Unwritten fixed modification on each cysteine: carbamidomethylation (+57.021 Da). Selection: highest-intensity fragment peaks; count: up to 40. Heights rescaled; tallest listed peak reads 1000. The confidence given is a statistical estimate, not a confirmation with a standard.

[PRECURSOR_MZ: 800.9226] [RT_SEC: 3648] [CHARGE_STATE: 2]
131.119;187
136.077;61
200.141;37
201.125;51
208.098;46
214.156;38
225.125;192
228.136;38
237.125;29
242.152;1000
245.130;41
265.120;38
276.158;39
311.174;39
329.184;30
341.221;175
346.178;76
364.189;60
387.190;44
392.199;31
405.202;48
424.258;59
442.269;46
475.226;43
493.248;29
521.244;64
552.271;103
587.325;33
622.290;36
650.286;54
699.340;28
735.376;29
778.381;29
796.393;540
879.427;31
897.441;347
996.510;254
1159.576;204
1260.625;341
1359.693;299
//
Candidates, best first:
1. IQVTYVTPFFEEK (very strong, 99%)
PTMs: none
Monoisotopic mass: 1599.8185 Da
Precursor mass error: +7.6 ppm
Observed mass: 1599.831 Da
Stretches of unproven order: I1-Q2, E12-K13
Annotation:
136.077  Y immonium
200.141  internal QV-CO
201.125  internal VT
214.156  a2
225.125  b2-NH3
228.136  internal QV
237.125  internal TY-CO
242.152  b2
245.130  internal PF
265.120  internal TY
276.158  y2
311.174  internal QVT-H2O
329.184  internal QVT
341.221  b3
346.178  internal TPF
364.189  internal VTY
387.190  y3-H2O
392.199  internal PFF
405.202  y3
424.258  b4-H2O
442.269  b4
493.248  internal TPFF
521.244  internal PFFE
552.271  y4
587.325  b5-H2O
650.286  internal PFFEE
699.340  y5
735.376  y12-H2O²⁺
778.381  y6-H2O
796.393  y6
879.427  y7-H2O
897.441  y7
996.510  y8
1159.576  y9
1260.625  y10
1359.693  y11

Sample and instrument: The sample was obtained from Homo sapiens. Fragmentation mode: HCD.